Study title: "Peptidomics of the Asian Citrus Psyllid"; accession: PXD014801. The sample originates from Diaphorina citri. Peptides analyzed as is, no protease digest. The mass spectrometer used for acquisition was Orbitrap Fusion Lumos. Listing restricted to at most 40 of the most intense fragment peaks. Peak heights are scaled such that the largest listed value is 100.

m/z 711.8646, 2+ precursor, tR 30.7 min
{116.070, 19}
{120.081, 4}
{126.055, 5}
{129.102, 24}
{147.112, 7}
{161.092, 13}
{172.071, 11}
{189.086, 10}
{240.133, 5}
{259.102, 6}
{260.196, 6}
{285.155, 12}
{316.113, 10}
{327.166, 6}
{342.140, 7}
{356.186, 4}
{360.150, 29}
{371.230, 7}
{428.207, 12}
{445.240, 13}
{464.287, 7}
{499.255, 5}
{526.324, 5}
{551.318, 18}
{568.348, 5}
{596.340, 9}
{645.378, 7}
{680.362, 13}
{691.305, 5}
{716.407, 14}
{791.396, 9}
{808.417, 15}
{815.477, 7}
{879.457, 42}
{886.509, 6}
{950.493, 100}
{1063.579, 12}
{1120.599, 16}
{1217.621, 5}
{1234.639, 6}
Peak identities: 147.11 (y1), 260.20 (y2), 464.29 (y4), 551.32 (y5), 680.36 (y6), 808.42 (y7), 879.46 (y8), 950.49 (y9), 1063.58 (y10), 1120.60 (y11), 1234.64 (y12), 189.09 (b2), 360.15 (b4), 129.10 (y1-H2O), 791.40 (y7-NH3), 1217.62 (y12-NH3), 342.14 (b4-H2O), 161.09 (a2), 172.07 (int NG), 259.10 (int SNG), 285.16 (int NGI), 120.08 (F immonium)
Sequences that fit:
  TSNGIAAQESGFLK (near certain)
PTMs: none
Precursor mass error: -0.3 ppm
Share of listed intensity explained: 72%
Cleavages seen: 11 of 13
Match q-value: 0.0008
Protein: Endocuticle structural glycoprotein SgAbd-2-like (LOC103514153, A0A1S3DGD9)
Residues: 52-65
Taxon: Diaphorina citri
Residues whose order the peaks leave open: T1-S2, G11-F12